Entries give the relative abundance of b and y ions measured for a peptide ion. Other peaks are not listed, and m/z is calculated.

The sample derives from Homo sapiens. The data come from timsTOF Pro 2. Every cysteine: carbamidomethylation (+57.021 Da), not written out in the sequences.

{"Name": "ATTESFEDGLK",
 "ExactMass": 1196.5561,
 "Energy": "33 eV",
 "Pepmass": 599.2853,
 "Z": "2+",
 "ms2": {"1126.5262": [262, "y10"],"1025.4786": [624, "y9"],"924.4309": [705, "y8"],"795.3883": [1000, "y7"],"766.3254": [503, "b7"],"708.3563": [893, "y6"],"561.2878": [547, "y5"],"490.2144": [215, "b5"],"432.2453": [359, "y4"],"317.2183": [758, "y3"],"260.1969": [396, "y2"]}}

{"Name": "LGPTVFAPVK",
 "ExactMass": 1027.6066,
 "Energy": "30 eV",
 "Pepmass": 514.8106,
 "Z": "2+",
 "ms2": {"915.5298": [774, "y9"],"858.5084": [621, "y8"],"761.4556": [279, "y7"],"660.4079": [516, "y6"],"561.3395": [516, "y5"],"414.2711": [505, "y4"],"343.2340": [1000, "y3"]}}

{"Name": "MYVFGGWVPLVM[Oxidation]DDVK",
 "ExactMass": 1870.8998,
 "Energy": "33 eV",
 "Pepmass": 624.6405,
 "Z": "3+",
 "ms2": {"1031.5442": [616, "y9"],"940.4386": [391, "b8"],"932.4758": [942, "y8"],"835.4230": [428, "y7"],"722.3389": [471, "y6"],"655.2908": [790, "b6"],"623.2705": [746, "y5"],"466.7415": [486, "y8²⁺"],"394.1795": [1000, "b3"]}}

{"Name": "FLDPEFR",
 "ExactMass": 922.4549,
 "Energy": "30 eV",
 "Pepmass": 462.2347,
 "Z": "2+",
 "ms2": {"776.3937": [168, "y6"],"663.3097": [480, "y5"],"602.2820": [71, "b5"],"548.2827": [1000, "y4"],"451.2299": [97, "y3"],"376.1867": [86, "b3"],"322.1874": [218, "y2"],"261.1598": [100, "b2"]}}

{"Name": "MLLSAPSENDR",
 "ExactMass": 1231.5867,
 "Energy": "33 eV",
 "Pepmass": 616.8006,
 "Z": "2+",
 "ms2": {"1101.5535": [198, "y10"],"988.4694": [366, "y9"],"875.3854": [403, "y8"],"788.3533": [257, "y7"],"717.3162": [1000, "y6"],"620.2634": [179, "y5"],"445.2479": [326, "b4"],"358.2159": [179, "b3"]}}

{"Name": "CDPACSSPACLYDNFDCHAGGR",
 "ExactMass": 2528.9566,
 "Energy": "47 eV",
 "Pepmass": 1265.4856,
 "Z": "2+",
 "ms2": {"1033.4269": [651, "y9"],"778.2495": [550, "b7"],"772.3155": [907, "y7"],"691.2174": [504, "b6"],"604.1854": [388, "b5"],"373.1176": [582, "b3"],"360.1990": [1000, "y4"]}}

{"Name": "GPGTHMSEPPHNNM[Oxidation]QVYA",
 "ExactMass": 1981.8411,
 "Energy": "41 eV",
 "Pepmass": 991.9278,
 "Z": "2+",
 "ms2": {"1186.5310": [611, "y10"],"1128.4891": [676, "b11"],"1089.4781": [373, "y9"],"992.4254": [1000, "y8"],"991.4302": [757, "b10"],"797.3246": [605, "b8"],"581.2501": [281, "b6"],"450.2096": [881, "b5"]}}

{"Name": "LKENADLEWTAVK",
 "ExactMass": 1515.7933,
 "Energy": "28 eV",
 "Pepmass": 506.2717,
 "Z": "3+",
 "ms2": {"1099.5419": [471, "b9"],"913.4625": [364, "b8"],"846.4720": [314, "y7"],"784.4199": [203, "b7"],"733.3879": [318, "y6"],"671.3359": [820, "b6"],"604.3453": [540, "y5"],"556.3090": [349, "b5"],"423.7396": [1000, "y7²⁺"],"418.2660": [724, "y4"],"371.2289": [425, "b3"],"317.2183": [839, "y3"],"302.6763": [609, "y5²⁺"]}}

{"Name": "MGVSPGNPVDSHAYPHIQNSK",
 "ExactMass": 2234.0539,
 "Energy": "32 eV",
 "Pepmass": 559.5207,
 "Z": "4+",
 "ms2": {"1194.6014": [448, "y10"],"1057.5425": [318, "y9"],"1001.4655": [464, "b19²⁺"],"986.5054": [578, "y8"],"930.9530": [682, "y17²⁺"],"882.4266": [906, "y16²⁺"],"853.9159": [781, "y15²⁺"],"823.4421": [917, "y7"],"796.8944": [755, "y14²⁺"],"748.3680": [719, "y13²⁺"],"740.3396": [52, "b8"],"726.3893": [458, "y6"],"698.8339": [724, "y12²⁺"],"643.2868": [495, "b7"],"641.3204": [1000, "y11²⁺"],"597.8044": [891, "y10²⁺"],"589.3304": [359, "y5"],"493.7563": [750, "y8²⁺"],"476.2463": [792, "y4"],"412.2247": [568, "y7²⁺"],"375.1697": [125, "b4"],"363.6983": [787, "y6²⁺"],"348.1877": [599, "y3"],"288.1376": [969, "b3"],"234.1448": [776, "y2"]}}

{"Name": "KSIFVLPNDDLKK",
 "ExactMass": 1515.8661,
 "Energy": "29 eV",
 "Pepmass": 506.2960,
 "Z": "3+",
 "ms2": {"1188.6624": [24, "y10"],"1129.5887": [187, "b10"],"1041.5939": [163, "y9"],"942.5255": [163, "y8"],"829.4414": [443, "y7"],"732.3887": [260, "y6"],"688.4392": [245, "b6"],"618.3457": [534, "y5"],"575.3552": [979, "b5"],"565.2980": [314, "b10²⁺"],"503.3188": [278, "y4"],"476.2867": [406, "b4"],"471.7664": [397, "y8²⁺"],"415.2243": [1000, "y7²⁺"],"329.2183": [265, "b3"],"216.1343": [82, "b2"]}}

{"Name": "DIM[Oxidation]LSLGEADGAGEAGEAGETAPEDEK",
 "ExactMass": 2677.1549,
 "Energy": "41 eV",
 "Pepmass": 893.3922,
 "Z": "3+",
 "ms2": {"1046.4636": [650, "y10"],"975.4266": [497, "y9"],"946.4550": [686, "b9"],"688.3148": [545, "y6"],"617.2777": [1000, "y5"]}}

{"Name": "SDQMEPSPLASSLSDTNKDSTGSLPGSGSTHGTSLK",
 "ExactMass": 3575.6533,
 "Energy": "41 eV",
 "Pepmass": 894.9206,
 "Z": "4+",
 "ms2": {"1328.6804": [315, "y14"],"1217.5883": [374, "y25²⁺"],"1128.5643": [296, "y12"],"1074.0142": [48, "y22²⁺"],"1056.4667": [193, "b10"],"1031.5116": [396, "y11"],"985.4295": [389, "b9"],"908.9554": [689, "y19²⁺"],"887.4581": [326, "y9"],"775.2927": [300, "b7"],"743.8784": [537, "y16²⁺"],"642.3569": [363, "y6"],"591.2079": [585, "b5"],"564.7858": [1000, "y12²⁺"],"516.2595": [626, "y11²⁺"],"462.1653": [556, "b4"],"347.2289": [385, "y3"],"331.1248": [522, "b3"]}}

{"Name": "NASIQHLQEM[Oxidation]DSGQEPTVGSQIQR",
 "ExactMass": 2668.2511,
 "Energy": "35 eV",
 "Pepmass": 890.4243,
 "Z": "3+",
 "ms2": {"985.5425": [275, "y9"],"891.3916": [766, "b16²⁺"],"842.8652": [577, "b15²⁺"],"787.4421": [261, "y7"],"778.3439": [892, "b14²⁺"],"688.3737": [802, "y6"],"650.3362": [797, "y12²⁺"],"493.2749": [1000, "y9²⁺"]}}

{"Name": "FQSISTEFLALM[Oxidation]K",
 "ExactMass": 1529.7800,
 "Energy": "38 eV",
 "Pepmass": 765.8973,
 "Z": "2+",
 "ms2": {"1255.6603": [277, "y11"],"1168.6282": [201, "y10"],"1055.5442": [707, "y9"],"1053.5251": [217, "b9"],"968.5121": [209, "y8"],"738.4219": [289, "y6"],"591.3535": [394, "y5"],"478.2694": [847, "y4"],"476.2504": [827, "b4"],"363.1663": [578, "b3"],"294.1482": [534, "y2"],"276.1343": [1000, "b2"]}}